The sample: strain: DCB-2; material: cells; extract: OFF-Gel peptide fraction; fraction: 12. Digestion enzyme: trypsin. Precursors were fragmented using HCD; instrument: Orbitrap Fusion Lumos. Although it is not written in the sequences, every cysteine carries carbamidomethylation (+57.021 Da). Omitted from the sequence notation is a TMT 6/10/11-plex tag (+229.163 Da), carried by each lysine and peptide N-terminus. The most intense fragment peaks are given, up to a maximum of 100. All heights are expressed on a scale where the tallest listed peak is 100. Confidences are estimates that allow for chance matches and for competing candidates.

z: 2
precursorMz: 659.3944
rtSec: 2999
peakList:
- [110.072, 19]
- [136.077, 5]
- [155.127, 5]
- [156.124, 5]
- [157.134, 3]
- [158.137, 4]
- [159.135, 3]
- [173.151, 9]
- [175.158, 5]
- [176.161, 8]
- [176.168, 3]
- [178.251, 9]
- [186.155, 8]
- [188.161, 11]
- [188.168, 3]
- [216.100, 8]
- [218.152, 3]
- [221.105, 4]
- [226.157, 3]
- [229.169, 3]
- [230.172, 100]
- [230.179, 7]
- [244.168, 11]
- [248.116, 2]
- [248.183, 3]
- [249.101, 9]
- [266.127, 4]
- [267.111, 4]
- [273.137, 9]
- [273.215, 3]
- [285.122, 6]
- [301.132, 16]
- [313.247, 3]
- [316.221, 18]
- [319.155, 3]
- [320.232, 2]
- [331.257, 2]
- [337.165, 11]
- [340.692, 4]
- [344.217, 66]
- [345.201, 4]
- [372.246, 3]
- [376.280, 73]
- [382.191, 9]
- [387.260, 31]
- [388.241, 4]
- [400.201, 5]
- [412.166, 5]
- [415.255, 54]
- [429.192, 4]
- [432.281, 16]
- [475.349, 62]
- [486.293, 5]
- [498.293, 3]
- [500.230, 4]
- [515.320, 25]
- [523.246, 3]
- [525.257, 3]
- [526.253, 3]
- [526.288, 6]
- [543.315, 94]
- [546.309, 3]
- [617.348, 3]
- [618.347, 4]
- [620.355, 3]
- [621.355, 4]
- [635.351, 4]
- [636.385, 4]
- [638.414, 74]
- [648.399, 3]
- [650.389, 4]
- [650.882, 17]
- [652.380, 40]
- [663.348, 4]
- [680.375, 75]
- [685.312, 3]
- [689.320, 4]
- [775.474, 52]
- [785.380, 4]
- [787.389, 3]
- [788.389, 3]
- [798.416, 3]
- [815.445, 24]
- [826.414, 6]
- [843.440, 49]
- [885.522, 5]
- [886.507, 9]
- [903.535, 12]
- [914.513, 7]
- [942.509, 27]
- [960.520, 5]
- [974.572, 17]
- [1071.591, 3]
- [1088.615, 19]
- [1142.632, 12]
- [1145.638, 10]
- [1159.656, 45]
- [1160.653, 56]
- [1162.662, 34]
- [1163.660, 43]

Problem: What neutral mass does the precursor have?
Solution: 1316.774 Da; that is (m/z − 1.00728) times 2.

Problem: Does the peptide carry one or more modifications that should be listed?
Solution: No modification to report.

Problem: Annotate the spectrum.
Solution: 110.07 [immonium H], 136.08 [immonium Y], 230.17 [intact tag], 266.13 [int QH], 273.14 [int HY-CO], 301.13 [int HY], 316.22 [a1], 337.17 [int AQH], 340.69 [b4++], 344.22 [b1], 376.28 [y1], 387.26 [a2], 388.24 [y4++], 400.20 [int HYV], 415.26 [b2], 429.19 [int QHY], 475.35 [y2], 500.23 [int AQHY], 515.32 [a3], 526.29 [b3-NH3], 543.32 [b3], 638.41 [y3], 650.39 [precursor-H2O++], 650.88 [precursor-NH3++], 652.38 [a4], 663.35 [b4-NH3], 680.38 [b4], 775.47 [y4], 815.45 [a5], 826.41 [b5-NH3], 843.44 [b5], 886.51 [y5-NH3], 903.54 [y5], 914.51 [a6], 942.51 [b6], 974.57 [y6]

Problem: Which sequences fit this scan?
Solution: {"NAQHYVK": 0.99}

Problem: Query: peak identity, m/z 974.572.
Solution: The ion observed at m/z 974.572 is y6. It represents the last 6 residues (AQHYVK), charge 1+.

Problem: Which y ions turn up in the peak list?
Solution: y1, y2, y3, y4, y5 and y6.